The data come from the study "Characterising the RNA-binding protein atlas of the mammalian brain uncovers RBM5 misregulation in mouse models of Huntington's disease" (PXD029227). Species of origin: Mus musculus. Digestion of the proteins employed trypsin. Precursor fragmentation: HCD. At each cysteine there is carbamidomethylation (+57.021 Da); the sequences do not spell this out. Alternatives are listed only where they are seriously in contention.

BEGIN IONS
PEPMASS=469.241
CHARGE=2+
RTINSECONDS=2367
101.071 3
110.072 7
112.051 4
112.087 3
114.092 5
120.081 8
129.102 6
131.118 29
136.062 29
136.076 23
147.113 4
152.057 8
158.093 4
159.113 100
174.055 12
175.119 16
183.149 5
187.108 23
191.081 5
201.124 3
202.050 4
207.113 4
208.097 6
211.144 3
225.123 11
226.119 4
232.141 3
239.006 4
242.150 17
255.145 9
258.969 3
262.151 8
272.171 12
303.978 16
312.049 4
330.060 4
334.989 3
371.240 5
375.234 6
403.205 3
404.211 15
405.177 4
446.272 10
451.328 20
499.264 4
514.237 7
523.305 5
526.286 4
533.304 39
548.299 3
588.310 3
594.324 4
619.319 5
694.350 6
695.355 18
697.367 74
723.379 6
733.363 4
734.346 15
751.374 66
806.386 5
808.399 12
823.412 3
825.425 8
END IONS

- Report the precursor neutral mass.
  Using (m/z − 1.00728) × 2, the mass is 936.467 Da.

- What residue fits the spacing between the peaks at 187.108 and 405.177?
  The residue matching the gap of 218.069 is tryptophan (W) with dioxidation, residue mass 218.069.

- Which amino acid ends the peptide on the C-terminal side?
  Arginine, symbol R.

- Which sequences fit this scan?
  #1 SVW[Dioxidation]SALSR - good

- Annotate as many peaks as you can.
  175.119 (y1); 262.151 (y2); 375.234 (y3); 446.272 (y4); 533.304 (y5); 751.374 (y6); 187.108 (b2); 405.177 (b3); 158.093 (y1-NH3); 733.363 (y6-H2O); 734.346 (y6-NH3); 159.113 (a2); 112.087 (imm. R-NH3)

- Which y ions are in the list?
  y1, y2, y3, y4, y5 and y6.

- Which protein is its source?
  NADH dehydrogenase [ubiquinone] 1 alpha subcomplex assembly factor 2 (Ndufaf2, Q59J78), residues 10 to 17.

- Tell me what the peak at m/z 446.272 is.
  The ion y4 accounts for m/z 446.272: the last 4 residues (ALSR), charge 1+.